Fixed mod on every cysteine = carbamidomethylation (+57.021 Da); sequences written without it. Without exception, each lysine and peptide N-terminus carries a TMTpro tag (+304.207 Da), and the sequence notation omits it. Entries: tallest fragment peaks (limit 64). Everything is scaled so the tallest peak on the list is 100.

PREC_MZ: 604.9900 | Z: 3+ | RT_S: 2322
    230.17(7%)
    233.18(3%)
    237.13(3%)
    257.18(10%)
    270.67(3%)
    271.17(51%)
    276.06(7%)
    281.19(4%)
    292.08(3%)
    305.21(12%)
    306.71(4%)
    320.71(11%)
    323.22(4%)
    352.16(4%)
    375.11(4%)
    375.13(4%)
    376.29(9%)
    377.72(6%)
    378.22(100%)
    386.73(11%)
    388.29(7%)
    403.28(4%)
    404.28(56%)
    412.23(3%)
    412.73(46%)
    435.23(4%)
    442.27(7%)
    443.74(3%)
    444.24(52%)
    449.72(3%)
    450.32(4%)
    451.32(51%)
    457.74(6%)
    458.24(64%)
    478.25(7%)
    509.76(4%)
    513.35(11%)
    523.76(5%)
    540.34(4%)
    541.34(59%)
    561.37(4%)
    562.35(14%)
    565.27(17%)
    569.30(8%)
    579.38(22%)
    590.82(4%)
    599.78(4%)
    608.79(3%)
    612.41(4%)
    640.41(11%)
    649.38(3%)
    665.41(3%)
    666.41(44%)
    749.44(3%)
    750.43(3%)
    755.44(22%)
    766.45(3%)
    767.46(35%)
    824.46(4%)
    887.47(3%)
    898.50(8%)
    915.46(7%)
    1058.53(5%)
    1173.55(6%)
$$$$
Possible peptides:
1. VHVDCMTSQK [almost certain]
Mods: only the fixed ones; Calculated mass: 1811.9519 Da; Intensity explained: 74%; Bond coverage: 9 of 9; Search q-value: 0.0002; Source protein: Multifunctional protein CAD (CAD, P27708); Precursor neutral mass: 1811.948 Da; Stretches of unproven order: none
Peak identities: 378.22 [b4^2+], 458.24 [b5^2+], 541.34 [b2], 404.28 [b1], 271.17 [b2^2+], 451.32 [y1], 666.41 [y3], 767.46 [y4], 755.44 [b4], 579.38 [y2], 565.27 [b7-H2O^2+], 562.35 [y2-NH3], 305.21 [cleaved tag], 640.41 [b3], 320.71 [b3^2+], 513.35 [a2], 376.29 [a1], 898.50 [y5], 276.06 [internal DC], 915.46 [b5], 1173.55 [y7], 523.76 [b6^2+], 1058.53 [y6], 352.16 [internal HVD], 612.41 [a3], 375.13 [internal VDC], 561.37 [y2-H2O], 237.13 [internal HV], 749.44 [y4-H2O], 649.38 [y3-NH3], 887.47 [a5], 750.43 [y4-NH3], 608.79 [b8-H2O^2+], 292.08 [internal CM]

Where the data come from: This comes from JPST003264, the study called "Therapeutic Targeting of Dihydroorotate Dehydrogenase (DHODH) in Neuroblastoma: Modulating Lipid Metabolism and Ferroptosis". Sample species: Homo sapiens. Enzyme: trypsin. The instrument in this experiment was Orbitrap Fusion Lumos; ions were fragmented by HCD.